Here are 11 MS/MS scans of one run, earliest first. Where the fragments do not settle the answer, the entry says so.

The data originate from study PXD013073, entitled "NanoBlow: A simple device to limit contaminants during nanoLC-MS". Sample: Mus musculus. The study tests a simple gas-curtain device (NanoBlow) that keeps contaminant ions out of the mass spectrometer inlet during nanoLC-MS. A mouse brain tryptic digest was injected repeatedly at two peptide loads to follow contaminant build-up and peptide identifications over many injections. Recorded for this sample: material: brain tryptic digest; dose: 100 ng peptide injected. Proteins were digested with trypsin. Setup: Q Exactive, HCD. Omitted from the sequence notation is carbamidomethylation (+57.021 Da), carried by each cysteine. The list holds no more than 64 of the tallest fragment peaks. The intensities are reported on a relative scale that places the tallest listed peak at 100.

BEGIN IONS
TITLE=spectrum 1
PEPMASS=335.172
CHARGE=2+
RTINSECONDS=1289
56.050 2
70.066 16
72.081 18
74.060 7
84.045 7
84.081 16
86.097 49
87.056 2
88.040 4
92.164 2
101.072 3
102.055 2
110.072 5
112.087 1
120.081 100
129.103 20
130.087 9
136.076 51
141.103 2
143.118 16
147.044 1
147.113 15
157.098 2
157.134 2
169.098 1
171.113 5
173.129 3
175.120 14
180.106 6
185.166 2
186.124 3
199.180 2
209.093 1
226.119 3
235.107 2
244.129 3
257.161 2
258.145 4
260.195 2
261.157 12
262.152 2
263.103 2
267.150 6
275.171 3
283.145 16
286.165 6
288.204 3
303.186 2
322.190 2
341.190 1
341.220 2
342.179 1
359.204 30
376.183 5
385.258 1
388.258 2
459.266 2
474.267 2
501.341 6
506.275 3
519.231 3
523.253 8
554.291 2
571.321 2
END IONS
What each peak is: none made
Leading candidate: not identified

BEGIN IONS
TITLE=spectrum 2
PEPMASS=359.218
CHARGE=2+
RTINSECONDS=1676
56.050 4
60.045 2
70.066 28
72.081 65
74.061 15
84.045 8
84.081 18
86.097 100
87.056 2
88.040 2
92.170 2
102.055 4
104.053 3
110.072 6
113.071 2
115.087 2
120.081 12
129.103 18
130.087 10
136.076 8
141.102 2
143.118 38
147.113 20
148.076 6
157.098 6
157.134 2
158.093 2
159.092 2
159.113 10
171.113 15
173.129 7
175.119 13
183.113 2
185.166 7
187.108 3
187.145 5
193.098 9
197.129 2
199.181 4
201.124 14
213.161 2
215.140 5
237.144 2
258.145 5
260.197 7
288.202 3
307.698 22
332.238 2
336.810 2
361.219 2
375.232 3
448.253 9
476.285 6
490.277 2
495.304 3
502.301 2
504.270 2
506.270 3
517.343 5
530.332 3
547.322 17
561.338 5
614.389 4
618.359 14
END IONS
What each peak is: none made
Leading candidate: not identified

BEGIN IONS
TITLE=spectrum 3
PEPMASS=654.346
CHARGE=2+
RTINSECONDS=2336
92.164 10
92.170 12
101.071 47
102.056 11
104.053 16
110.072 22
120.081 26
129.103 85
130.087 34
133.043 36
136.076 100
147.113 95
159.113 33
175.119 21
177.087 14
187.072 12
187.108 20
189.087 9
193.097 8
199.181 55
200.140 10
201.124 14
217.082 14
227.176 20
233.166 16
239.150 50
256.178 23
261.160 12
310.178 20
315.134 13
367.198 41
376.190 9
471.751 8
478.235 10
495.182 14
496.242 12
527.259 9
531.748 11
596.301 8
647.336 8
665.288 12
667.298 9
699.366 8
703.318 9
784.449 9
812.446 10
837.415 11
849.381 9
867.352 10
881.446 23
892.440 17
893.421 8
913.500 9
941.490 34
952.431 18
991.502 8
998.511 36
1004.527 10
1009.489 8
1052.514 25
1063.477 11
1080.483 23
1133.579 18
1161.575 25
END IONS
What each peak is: none made
Leading candidate: not identified

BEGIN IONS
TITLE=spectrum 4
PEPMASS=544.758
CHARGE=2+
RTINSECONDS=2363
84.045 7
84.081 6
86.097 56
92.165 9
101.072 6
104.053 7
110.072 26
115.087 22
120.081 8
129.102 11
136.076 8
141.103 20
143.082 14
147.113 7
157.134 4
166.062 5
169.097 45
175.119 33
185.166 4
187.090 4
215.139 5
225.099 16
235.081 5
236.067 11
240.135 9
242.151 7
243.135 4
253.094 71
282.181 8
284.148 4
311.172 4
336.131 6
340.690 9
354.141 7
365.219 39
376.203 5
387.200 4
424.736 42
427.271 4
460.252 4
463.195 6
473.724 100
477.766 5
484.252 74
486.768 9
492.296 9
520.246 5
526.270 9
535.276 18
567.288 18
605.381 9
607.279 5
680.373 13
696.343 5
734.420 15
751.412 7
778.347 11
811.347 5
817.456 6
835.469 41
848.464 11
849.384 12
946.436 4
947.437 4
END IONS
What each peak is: none made
Leading candidate: no reliable match
Seems to contain ions of: DHTEIVFAR/2 at m/z 544.28, with 175.119 y1 | 253.094 b2 | 354.141 b3 | 492.296 y4 | 605.381 y5 | 734.420 y6 | 835.469 y7

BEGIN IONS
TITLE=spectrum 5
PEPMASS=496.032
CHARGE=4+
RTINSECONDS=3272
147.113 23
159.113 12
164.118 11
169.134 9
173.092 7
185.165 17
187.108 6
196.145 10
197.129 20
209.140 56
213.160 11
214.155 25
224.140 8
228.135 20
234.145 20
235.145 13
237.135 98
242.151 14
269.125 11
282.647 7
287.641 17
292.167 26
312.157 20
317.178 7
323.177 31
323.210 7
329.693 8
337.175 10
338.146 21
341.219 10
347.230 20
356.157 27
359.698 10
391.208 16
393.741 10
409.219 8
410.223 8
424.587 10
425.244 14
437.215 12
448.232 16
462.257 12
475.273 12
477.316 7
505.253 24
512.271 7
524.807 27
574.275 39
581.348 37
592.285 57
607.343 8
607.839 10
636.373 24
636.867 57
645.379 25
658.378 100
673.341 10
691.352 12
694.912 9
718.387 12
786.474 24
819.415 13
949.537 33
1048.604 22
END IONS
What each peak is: none made
Leading candidate: no reliable match

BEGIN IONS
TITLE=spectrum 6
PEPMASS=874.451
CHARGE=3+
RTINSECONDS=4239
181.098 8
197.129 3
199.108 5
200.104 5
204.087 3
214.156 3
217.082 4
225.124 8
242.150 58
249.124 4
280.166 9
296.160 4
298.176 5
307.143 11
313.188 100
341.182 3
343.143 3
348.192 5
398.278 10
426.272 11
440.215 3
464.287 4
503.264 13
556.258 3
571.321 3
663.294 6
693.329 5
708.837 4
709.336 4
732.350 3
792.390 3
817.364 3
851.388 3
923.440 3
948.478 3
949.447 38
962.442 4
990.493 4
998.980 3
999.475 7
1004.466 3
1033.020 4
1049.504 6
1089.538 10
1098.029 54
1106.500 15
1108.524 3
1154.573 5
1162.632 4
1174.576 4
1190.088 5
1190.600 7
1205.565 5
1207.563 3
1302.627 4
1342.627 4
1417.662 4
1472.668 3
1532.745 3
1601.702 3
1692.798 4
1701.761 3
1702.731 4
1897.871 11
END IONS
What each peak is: none made
Leading candidate: not identified

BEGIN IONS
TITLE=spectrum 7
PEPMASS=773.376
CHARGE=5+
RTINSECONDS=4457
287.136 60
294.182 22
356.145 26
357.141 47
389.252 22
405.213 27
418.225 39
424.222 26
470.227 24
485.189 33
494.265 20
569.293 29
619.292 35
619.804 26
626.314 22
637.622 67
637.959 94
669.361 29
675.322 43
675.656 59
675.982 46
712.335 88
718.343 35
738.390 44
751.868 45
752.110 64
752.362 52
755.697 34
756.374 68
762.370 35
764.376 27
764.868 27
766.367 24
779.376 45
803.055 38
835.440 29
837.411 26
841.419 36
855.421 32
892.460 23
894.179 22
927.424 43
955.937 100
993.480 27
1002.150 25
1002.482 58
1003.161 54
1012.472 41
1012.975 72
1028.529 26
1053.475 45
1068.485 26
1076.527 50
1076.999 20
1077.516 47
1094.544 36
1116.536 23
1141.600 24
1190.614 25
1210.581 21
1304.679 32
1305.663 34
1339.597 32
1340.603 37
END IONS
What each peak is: none made
Leading candidate: unknown

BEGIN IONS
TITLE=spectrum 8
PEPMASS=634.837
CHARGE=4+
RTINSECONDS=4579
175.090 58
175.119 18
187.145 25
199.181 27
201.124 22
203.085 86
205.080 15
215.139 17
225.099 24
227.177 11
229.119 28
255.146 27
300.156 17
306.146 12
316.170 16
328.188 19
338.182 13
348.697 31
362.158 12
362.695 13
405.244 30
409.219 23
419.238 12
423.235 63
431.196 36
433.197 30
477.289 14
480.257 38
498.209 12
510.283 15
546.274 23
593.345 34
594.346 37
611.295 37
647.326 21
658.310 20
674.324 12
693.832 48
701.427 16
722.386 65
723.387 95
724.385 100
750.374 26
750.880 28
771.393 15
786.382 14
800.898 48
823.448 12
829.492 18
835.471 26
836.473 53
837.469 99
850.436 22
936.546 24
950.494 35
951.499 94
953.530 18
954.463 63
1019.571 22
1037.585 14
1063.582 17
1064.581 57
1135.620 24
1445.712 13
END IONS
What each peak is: 175.119 y1 | 724.385 y6 | 362.695 y6^2 | 837.469 y7 | 419.238 y7^2 | 1037.585 y9 | 1019.571 y9-H2O | 300.156 a3
Leading candidate: [Acetyl]-PSTFFNLTMAFSLSLLGTLMFR
Estimated confidence: uncertain
Likely co-fragmented peptide: MALDIEIAAYR/2 at m/z 633.33, with 203.085 b2 | 316.170 b3 | 338.182 y2 | 409.219 y3 | 431.196 b4 | 480.257 y4 | 593.345 y5 | 722.386 y6 | 835.471 y7 | 950.494 y8 | 1063.582 y9

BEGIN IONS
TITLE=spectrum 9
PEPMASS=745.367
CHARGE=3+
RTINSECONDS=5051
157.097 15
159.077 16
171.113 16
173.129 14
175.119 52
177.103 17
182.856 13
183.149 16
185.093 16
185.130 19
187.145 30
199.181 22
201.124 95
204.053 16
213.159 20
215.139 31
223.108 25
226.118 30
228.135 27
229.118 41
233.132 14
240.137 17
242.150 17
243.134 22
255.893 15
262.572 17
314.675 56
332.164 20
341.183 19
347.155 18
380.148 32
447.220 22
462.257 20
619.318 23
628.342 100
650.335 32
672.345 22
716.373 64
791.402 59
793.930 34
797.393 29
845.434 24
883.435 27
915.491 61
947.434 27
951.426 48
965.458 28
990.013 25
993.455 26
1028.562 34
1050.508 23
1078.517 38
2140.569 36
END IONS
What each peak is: none made
Leading candidate: no confident match

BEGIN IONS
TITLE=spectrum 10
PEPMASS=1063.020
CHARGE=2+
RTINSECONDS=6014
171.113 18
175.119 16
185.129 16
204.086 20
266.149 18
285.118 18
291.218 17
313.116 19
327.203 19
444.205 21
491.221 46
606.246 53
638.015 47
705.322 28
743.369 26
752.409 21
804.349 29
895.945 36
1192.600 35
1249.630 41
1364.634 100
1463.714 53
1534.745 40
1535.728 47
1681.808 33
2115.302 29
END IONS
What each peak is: none made
Leading candidate: unknown

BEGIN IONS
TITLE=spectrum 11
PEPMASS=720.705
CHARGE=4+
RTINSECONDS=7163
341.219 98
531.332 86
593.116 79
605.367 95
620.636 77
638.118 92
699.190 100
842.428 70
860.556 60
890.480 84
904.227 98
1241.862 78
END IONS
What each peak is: none made
Leading candidate: unknown